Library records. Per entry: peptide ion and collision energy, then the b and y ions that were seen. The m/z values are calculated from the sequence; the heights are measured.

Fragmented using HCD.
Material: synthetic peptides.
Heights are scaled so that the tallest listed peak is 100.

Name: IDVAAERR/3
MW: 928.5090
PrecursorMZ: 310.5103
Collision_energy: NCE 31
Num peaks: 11
166.114 32 y2^2
175.119 96 y1
229.118 7 b2
266.154 6 y4^2
301.672 42 y5^2
331.220 13 y2
351.206 100 y6^2
408.720 100 y7^2
460.263 4 y3
531.300 13 y4
602.337 23 y5

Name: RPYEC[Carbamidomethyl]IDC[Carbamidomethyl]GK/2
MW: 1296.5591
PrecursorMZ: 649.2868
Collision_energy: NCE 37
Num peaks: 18
147.113 24 y1
204.134 47 y2
254.161 9 b2
353.652 6 b5^2
364.165 68 y3
417.224 6 b3
467.708 2 b7^2
479.192 17 y4
546.267 24 b4
706.298 40 b5
752.307 5 y6
819.382 14 b6
881.349 4 y7
934.409 100 b7
1044.412 3 y8
1094.439 9 b8
1141.465 6 y9
1151.461 11 b9

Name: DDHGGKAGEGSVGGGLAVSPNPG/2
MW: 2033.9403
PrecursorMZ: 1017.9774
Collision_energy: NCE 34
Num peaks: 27
173.092 100 y2
287.135 14 y3
368.120 12 b3
384.188 42 y4
425.142 8 b4
471.220 27 y5
482.163 7 b5
555.744 3 b12^2
570.288 2 y6
610.258 10 b6
641.276 14 b15^2
681.295 8 b7
697.818 15 b16^2
733.337 18 b17^2
738.317 5 b8
782.871 5 b18^2
826.387 4 b19^2
867.359 9 b9
924.381 4 b10
931.935 2 b21^2
1011.413 7 b11
1110.481 10 b12
1167.503 4 b13
1224.524 2 b14
1281.545 4 b15
1394.630 5 b16
1465.667 6 b17

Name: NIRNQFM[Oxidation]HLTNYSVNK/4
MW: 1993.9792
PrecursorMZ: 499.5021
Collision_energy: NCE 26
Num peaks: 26
147.113 12 y1
180.616 2 y3^2
224.132 8 y4^2
228.134 4 b2
261.156 41 y2
305.663 9 y5^2
313.672 3 b5^2
360.224 53 y3
447.256 100 y4
498.278 4 b4
529.253 17 b8^2
538.280 3 y9^2
578.951 3 b14^3
585.795 10 b9^2
589.958 53 y14^3
610.320 29 y5
611.798 13 y10^2
626.337 9 b5
627.653 22 y15^3
636.319 20 b10^2
685.332 32 y11^2
693.341 73 b11^2
724.362 8 y6
774.872 14 b12^2
825.410 13 y7
938.494 3 y8

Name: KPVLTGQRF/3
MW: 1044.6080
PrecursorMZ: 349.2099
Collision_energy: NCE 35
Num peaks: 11
166.086 16 y1
225.627 2 y3^2
226.155 31 b2
304.661 2 y5^2
322.187 21 y2
325.223 100 b3
361.203 5 y6^2
438.307 62 b4
450.246 26 y3
507.267 88 y4
608.315 23 y5

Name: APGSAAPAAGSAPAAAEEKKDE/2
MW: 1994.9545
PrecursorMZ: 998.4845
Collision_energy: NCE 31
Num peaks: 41
169.097 16 b2
226.119 9 b3
313.151 43 b4
384.188 92 b5
391.182 31 y3
455.225 100 b6
519.277 21 y4
552.278 10 b7
623.315 18 b8
648.320 13 y5
687.331 3 y14^2
694.352 18 b9
751.373 4 b10
771.376 25 y16^2
777.362 8 y6
806.894 9 y17^2
838.405 6 b11
842.413 2 y18^2
848.400 10 y7
867.444 5 b20^2
885.929 2 y19^2
909.442 11 b12
914.440 5 y20^2
919.437 7 y8
924.958 7 b21^2
962.966 8 y21^2
990.474 7 y9
1077.532 2 b14
1087.527 34 y10
1148.569 2 b15
1158.564 8 y11
1219.607 2 b16
1245.596 5 y12
1302.617 18 y13
1348.649 2 b17
1373.654 9 y14
1444.691 4 y15
1477.692 2 b18
1541.744 44 y16
1612.781 5 y17
1683.818 1 y18

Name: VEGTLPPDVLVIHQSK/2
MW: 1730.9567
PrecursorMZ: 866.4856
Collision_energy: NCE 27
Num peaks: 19
229.118 5 b2
286.140 4 b3
387.187 11 b4
499.262 8 y4
500.271 8 b5
568.327 5 y10^2
612.346 5 y5
616.854 89 y11^2
673.396 7 y12^2
711.415 3 y6
752.430 3 y14^2
824.499 3 y7
923.567 4 y8
1038.594 5 y9
1135.647 11 y10
1232.700 100 y11
1233.709 28 b12
1345.784 6 y12
1503.853 3 y14

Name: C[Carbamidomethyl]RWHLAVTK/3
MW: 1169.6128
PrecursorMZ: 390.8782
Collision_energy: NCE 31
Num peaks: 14
147.113 31 y1
248.160 52 y2
317.139 16 b2
320.642 79 b4^2
347.229 17 y3
377.184 69 b5^2
412.703 77 b6^2
418.266 24 y4
462.237 10 b7^2
503.218 6 b3
531.350 11 y5
640.277 100 b4
753.361 3 b5
824.398 13 b6

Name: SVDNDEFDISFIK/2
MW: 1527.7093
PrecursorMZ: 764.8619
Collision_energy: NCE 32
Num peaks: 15
147.113 40 y1
187.108 79 b2
260.197 32 y2
302.135 27 b3
407.265 30 y3
435.242 3 y7^2
494.297 100 y4
531.205 7 b5
607.381 51 y5
722.408 53 y6
869.477 81 y7
998.519 44 y8
1113.546 42 y9
1227.589 33 y10
1342.616 87 y11

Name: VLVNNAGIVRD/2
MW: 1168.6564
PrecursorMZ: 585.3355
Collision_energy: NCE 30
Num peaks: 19
134.045 2 y1
213.160 100 b2
290.146 11 y2
312.228 11 b3
389.214 16 y3
426.271 5 b4
429.725 4 y8^2
479.259 10 y9^2
502.298 5 y4
518.817 1 b10^2
535.801 5 y10^2
540.314 3 b5
559.320 56 y5
611.351 3 b6
630.357 28 y6
744.400 34 y7
858.443 90 y8
957.511 81 y9
1070.595 7 y10

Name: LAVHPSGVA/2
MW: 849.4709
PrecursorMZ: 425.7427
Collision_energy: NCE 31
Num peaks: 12
185.128 16 b2
189.123 6 y2
331.685 4 b7^2
421.256 69 b4
430.230 29 y5
518.309 3 b5
567.289 4 y6
605.341 4 b6
662.362 100 b7
666.357 10 y7
737.394 17 y8
761.430 24 b8

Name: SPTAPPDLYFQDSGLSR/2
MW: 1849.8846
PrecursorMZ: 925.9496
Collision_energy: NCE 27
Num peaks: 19
185.092 2 b2
286.140 5 b3
357.177 12 b4
454.230 2 b5
519.289 5 y5
634.315 1 y6
699.338 2 y12^2
747.865 100 y13^2
762.374 2 y7
783.383 4 y14^2
882.434 1 y16^2
909.442 3 y8
1072.506 3 y9
1185.590 2 y10
1300.617 1 y11
1397.670 8 y12
1494.722 30 y13
1565.759 2 y14
1666.807 1 y15

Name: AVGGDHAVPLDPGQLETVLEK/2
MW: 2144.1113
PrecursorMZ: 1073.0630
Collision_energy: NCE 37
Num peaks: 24
147.113 10 y1
171.113 2 b2
276.155 8 y2
389.239 12 y3
400.183 3 b5
488.308 5 y4
537.242 42 b6
589.356 9 y5
608.279 100 b7
657.826 3 b14^2
707.347 74 b8
714.367 3 b15^2
718.398 5 y6
804.400 1 b9
831.482 5 y7
917.484 6 b10
1016.562 2 y9
1032.511 32 b11
1113.615 24 y10
1186.585 3 b13
1228.642 2 y11
1314.644 3 b14
1427.728 2 b15
1438.779 7 y13

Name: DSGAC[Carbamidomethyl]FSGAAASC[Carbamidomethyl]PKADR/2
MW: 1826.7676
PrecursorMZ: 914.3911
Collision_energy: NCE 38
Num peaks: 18
175.119 46 y1
260.088 25 b3
290.146 10 y2
331.125 43 b4
361.183 14 y3
489.278 3 y4
491.155 15 b5
552.267 4 y11^2
586.331 52 y5
746.361 21 y6
833.393 55 y7
904.431 57 y8
975.468 59 y9
1046.505 29 y10
1103.526 90 y11
1190.558 100 y12
1337.627 38 y13
1497.657 10 y14